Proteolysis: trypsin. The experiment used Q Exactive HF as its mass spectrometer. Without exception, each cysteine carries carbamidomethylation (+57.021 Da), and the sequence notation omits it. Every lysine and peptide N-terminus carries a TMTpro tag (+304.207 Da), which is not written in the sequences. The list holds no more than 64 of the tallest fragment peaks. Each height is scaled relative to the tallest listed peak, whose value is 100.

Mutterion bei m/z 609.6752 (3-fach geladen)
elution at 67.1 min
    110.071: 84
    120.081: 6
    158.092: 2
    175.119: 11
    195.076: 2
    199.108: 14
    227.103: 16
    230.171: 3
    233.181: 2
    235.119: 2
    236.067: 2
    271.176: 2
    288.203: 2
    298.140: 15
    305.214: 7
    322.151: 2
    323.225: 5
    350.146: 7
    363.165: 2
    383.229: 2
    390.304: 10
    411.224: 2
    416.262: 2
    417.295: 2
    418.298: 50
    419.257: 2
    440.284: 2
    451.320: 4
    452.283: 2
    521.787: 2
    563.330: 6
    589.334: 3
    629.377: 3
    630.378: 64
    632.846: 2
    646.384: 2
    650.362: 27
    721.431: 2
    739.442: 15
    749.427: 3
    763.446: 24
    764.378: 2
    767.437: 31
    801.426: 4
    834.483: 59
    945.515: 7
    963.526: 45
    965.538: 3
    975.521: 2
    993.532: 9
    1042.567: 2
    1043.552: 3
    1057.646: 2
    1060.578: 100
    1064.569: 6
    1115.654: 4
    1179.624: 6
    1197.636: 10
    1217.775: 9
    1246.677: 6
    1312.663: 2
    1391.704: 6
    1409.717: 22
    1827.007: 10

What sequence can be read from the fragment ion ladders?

The precursor has m/z 609.6752 and charge 3+, which gives a neutral mass of 1826.004 Da.

y series, read from the C-terminus, starting from water plus a proton (19.018):
y1 175.119: +156.101 = R
y2 288.203: +113.084 = L/I
y3 416.262: +128.059 = Q
y4 563.330: +147.068 = F
y5 650.362: +87.032 = S
y6 763.446: +113.084 = L/I
y7 834.483: +71.037 = A
y8 963.526: +129.043 = E
y9 1060.578: +97.052 = P
y10 1197.636: +137.058 = H
y11 1312.663: +115.027 = D
y12 1409.717: +97.054 = P
End of the y ladder to MH+: 417.29 = L/I with the terminal +304.21

The b series goes from the N-terminus, and its starting value is a proton (1.007):
b1 418.298: +417.291 = L/I with the terminal +304.21
b3 630.378: +212.080 = a gap, perhaps D + P
b4 767.437: +137.059 = H
b6 993.532: +226.095 = a gap, perhaps E + P
b7 1064.569: +71.037 = A

The peptide IPDHPEALSFQIR is the match, with a theoretical mass of 1826.001 Da. These steps cannot tell L from I.

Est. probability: 0.99
Peak identities: 1060.578 (y9), 110.071 (imm H), 630.378 (b3), 834.483 (y7), 418.298 (b1), 963.526 (y8), 767.437 (b4), 650.362 (y5), 763.446 (y6), 1409.717 (y12), 227.103 (PE internal), 298.140 (PEA internal), 739.442 (a4), 199.108 (PE-28 internal), 175.119 (y1), 1197.636 (y10), 390.304 (a1), 1827.007 (precursor), 993.532 (b6), 945.515 (y8-18), 305.214 (intact tag), 350.146 (PDH internal), 1064.569 (b7), 1179.624 (y10-18), 563.330 (y4), 120.081 (imm F), 1246.677 (b9-18), 1391.704 (y12-18), 965.538 (a6), 1043.552 (y9-17), 749.427 (b4-18), 589.334 (b8(2+)), 416.262 (y3), 1042.567 (y9-18), 235.119 (HP internal), 1312.663 (y11), 158.092 (y1-17), 411.224 (PEAL internal), 271.176 (y2-17), 975.521 (b6-18), 632.846 (b9(2+)), 288.203 (y2), 363.165 (SFQ internal), 521.787 (y9-18(2+))